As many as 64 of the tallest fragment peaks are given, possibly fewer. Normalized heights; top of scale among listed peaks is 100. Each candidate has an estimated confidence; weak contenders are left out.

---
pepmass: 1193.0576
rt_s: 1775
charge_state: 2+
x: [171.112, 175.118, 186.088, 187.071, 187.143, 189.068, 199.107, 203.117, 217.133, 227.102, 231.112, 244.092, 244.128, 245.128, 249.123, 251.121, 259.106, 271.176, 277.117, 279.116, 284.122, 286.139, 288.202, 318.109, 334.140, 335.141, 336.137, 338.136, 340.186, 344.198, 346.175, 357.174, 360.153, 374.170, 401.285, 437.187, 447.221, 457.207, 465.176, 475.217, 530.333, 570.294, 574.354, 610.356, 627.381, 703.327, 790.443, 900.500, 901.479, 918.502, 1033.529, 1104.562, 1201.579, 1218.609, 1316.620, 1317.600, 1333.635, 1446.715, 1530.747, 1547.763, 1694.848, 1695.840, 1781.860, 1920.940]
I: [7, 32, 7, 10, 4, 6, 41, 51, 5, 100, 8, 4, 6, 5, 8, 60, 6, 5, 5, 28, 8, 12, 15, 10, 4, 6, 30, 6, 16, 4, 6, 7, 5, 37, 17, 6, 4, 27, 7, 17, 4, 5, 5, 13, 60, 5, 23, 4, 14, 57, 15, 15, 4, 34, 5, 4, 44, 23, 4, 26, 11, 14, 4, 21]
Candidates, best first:
1. FMGEPEFTIDNADQYPEILR - 0.99
Modifications: none | Formula: C107H157N25O35S | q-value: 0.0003 | Observed mass: 2384.101 Da | Residues whose order the peaks leave open: F1-M2, P5-E6
Fragment matches:
175.12: y1
186.09: int NA
187.07: int GE
189.07: int MG
199.11: int EP-CO
227.10: int EP
231.11: int FT-H2O
244.09: int DQ
249.12: int FT
251.12: a2
259.11: int EF-H2O
271.18: y2-NH3
277.12: int EF
279.12: b2
284.12: int GEP
288.20: y2
318.11: int MGE
336.14: b3
340.19: int PEI
374.17: int PEF
401.29: y3
437.19: a4
465.18: b4
475.22: int PEFT
530.33: y4
610.36: y5-NH3
627.38: y5
703.33: int PEFTID
790.44: y6
901.48: y7-NH3
918.50: y7
1033.53: y8
1104.56: y9
1201.58: y10-NH3
1218.61: y10
1316.62: y11-NH3
1333.64: y11
1446.72: y12
1530.75: y13-NH3
1547.76: y13
1694.85: y14
1695.84: y14 isotope
1920.94: y16

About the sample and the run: Peptides were produced with trypsin as the protease. The fragments were produced by HCD.